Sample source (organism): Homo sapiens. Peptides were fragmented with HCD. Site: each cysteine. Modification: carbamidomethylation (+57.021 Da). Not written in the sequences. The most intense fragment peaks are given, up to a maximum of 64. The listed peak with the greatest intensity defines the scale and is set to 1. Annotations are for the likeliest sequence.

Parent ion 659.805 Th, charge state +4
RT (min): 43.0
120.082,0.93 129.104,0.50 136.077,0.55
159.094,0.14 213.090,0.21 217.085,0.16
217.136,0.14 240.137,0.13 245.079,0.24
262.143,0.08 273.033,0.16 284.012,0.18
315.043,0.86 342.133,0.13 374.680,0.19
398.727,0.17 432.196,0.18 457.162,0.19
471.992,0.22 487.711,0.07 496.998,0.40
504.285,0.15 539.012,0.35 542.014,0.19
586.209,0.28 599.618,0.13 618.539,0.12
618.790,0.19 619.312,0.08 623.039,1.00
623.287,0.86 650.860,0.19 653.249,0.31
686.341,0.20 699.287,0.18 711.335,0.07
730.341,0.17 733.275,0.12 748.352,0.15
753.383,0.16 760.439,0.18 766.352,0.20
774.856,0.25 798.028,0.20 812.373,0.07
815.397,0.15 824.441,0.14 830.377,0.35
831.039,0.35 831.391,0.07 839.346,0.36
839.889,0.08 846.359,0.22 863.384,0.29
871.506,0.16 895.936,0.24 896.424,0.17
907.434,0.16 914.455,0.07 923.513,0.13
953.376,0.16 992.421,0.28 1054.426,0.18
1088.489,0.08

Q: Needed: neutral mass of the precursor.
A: The m/z less the proton mass (1.00728), all multiplied by 4, is 2635.191 Da.

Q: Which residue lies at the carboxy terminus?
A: Aspartate, symbol D.

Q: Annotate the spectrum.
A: 262.143 y2, 504.285 y4, 619.312 y5, 748.352 y6, 374.680 y6(2+), 863.384 y7, 432.196 y7(2+), 992.421 y8, 774.856 y13(2+), 895.936 y15(2+), 798.028 y20(3+), 830.377 y21(3+), 623.039 y21(4+), 733.275 b6, 846.359 b7, 1088.489 b9, 766.352 b13(2+), 730.341 y6-H2O, 487.711 y8-H2O(2+), 217.136 a2, 342.133 int(PDE), 457.162 int(PDED), 586.209 int(PDEDE), 699.287 int(PDEDEI), 120.082 Imm-F, 623.287 y21(4+) isotope

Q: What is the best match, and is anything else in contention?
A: FPDEDEILEKDEALEDEDNKKD (confidence 99%)